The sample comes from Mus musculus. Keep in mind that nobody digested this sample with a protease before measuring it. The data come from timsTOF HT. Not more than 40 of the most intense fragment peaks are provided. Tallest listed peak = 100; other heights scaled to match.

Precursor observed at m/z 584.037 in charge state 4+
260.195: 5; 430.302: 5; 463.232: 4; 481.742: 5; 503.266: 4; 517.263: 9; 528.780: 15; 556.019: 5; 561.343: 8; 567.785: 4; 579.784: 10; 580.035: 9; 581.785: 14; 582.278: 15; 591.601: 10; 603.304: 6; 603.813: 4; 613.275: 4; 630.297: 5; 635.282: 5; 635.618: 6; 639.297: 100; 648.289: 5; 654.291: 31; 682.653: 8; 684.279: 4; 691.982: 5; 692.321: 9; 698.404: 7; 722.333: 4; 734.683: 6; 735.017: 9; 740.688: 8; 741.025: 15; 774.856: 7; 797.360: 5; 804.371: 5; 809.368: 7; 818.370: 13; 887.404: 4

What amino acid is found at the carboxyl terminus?
Residue: leucine or isoleucine (L/I).

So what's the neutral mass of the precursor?
With 1.00728 as the proton mass, (m/z − 1.00728) × 4 = 2332.119 Da.

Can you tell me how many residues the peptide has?
21 residues.

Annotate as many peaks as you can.
639.297 [b11^2], 654.291 [b18^3], 528.780 [y10^2], 581.785 [b10^2], 818.370 [b15^2], 579.784 [prec-NH3^4], 591.601 [b16^3], 735.017 [b20^3 13C], 692.321 [b19^3 13C], 517.263 [b9^2], 580.035 [prec-NH3^4 13C], 561.343 [y5], 698.404 [y6], 809.368 [b15-H2O^2], 774.856 [b14^2], 635.618 [b17^3 13C], 734.683 [b20^3], 430.302 [y4], 481.742 [b8^2], 635.282 [b17^3], 260.195 [y2], 630.297 [b11-H2O^2], 691.982 [b19^3], 722.333 [b13-H2O^2]

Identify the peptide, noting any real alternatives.
ARERFSQSAEDPSSSHMGIKI (secure)